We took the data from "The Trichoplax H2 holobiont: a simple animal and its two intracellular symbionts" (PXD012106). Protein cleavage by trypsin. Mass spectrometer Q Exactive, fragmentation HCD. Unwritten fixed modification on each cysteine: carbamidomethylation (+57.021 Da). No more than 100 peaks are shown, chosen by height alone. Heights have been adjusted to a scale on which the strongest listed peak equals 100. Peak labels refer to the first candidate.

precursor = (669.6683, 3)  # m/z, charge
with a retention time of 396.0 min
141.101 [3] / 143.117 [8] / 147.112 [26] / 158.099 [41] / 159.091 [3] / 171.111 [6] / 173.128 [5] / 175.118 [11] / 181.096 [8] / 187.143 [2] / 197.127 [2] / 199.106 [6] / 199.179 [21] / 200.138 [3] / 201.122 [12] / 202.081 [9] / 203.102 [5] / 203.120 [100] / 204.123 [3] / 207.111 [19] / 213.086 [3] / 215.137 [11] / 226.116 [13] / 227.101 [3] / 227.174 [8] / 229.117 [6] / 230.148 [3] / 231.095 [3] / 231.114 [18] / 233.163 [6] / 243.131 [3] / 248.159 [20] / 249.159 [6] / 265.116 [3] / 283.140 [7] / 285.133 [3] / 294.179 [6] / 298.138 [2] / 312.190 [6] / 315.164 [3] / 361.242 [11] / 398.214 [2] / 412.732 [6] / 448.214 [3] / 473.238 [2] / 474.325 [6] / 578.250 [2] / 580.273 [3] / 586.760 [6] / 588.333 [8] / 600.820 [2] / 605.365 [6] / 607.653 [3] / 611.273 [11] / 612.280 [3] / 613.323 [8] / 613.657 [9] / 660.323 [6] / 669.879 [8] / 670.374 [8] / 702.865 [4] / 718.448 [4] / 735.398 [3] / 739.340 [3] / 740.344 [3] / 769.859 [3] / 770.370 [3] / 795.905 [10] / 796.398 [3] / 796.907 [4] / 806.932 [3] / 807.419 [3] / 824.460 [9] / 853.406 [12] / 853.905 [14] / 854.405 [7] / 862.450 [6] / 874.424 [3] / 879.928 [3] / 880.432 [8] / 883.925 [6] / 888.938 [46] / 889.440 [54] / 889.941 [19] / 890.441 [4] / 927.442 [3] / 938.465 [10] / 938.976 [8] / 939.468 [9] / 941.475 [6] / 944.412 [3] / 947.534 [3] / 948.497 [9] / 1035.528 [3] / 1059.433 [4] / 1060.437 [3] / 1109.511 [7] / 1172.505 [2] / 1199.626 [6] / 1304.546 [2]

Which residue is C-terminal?
Lysine (K)

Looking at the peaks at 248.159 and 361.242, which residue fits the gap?
For a gap of 113.083, the match is leucine or isoleucine (L/I), with residue mass 113.084.

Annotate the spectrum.
147.112 y1, 248.159 y2, 361.242 y3, 474.325 y4, 605.365 y5, 718.448 y6, 948.497 y8, 1035.528 y9, 795.905 y14++, 888.938 y16++, 938.465 y17++, 231.114 b2, 230.148 y2-H2O, 588.333 y5-NH3, 294.179 y5-H2O++, 879.928 y16-H2O++, 203.120 a2, 173.128 internal LS-CO, 187.143 internal LT-CO, 197.127 internal LT-H2O, 199.179 internal LL-CO, 201.122 internal LS, 215.137 internal LT, 227.174 internal LL, 229.117 internal DI, 315.164 internal NLS, 473.238 internal DIML, 204.123 a2 isotope, 889.440 y16++ isotope, 889.941 y16++ 2nd isotope, 890.441 y16++ 3rd isotope

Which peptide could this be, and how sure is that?
MVGEGRDNLSDDIMLLTK, probability 0.99

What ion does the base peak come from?
The ion at m/z 203.120 is a2, corresponding to the first 2 residues (MV), charge 1+, minus CO.

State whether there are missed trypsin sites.
1, C-terminal to R6.

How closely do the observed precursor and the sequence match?
Referenced to the computed m/z of 669.6677, the error is +0.9 ppm.